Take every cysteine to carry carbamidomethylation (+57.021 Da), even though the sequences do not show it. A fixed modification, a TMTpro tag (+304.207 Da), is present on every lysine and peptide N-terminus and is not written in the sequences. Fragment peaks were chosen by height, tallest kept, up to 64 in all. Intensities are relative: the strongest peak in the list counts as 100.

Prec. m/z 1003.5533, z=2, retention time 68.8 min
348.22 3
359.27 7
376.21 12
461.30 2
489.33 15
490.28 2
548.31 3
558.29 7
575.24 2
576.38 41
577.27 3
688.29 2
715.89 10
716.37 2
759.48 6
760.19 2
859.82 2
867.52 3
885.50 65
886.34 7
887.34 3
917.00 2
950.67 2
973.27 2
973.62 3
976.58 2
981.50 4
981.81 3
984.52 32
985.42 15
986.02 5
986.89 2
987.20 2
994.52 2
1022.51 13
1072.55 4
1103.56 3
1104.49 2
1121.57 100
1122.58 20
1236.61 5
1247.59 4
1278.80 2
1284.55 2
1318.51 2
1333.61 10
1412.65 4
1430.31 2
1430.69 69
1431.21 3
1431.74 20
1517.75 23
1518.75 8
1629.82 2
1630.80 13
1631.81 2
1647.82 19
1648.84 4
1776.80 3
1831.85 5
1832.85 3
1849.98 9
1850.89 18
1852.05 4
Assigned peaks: {"359.27": "y3", "575.24": "y5", "688.29": "y6", "984.52": "y10", "1121.57": "y11", "1236.61": "y12", "1333.61": "y13", "1430.69": "y14", "715.89": "y14²⁺", "1517.75": "y15", "1630.80": "y16", "376.21": "b1", "489.33": "b2", "576.38": "b3", "885.50": "b6", "1022.51": "b7", "1247.59": "b10", "1647.82": "b14", "1831.85": "b16", "1103.56": "y11-H2O", "1412.65": "y14-H2O", "867.52": "b6-H2O", "1629.82": "b14-H2O", "348.22": "a1", "461.30": "a2", "548.31": "a3", "490.28": "b2 iso1", "577.27": "b3 iso1", "886.34": "b6 iso1", "985.42": "y10 iso1", "1122.58": "y11 iso1", "1518.75": "y15 iso1", "1631.81": "y16 iso1", "1648.84": "b14 iso1", "1832.85": "b16 iso1"}
Best candidate: ALSPPDHPGAALTDALR
Confidence: firm, 99%
Theoretical neutral mass: 2005.0917 Da
Error: +0.2 ppm
Intensity explained: 81%
Backbone bonds with an ion: 12 of 16
Taxon: Streptomyces formicae
Order taken from the database: P8-A10, T13-D14, A15-L16

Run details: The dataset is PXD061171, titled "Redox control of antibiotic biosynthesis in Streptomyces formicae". Species of origin: Streptomyces formicae. Sample conditions: material: whole-cell biomass; medium: SFM agar; time: 5 days growth. Proteolysis was carried out with trypsin. MS2 spectra: CID, acquired on Orbitrap Eclipse. Fragment m/z values are accurate only to about 0.5.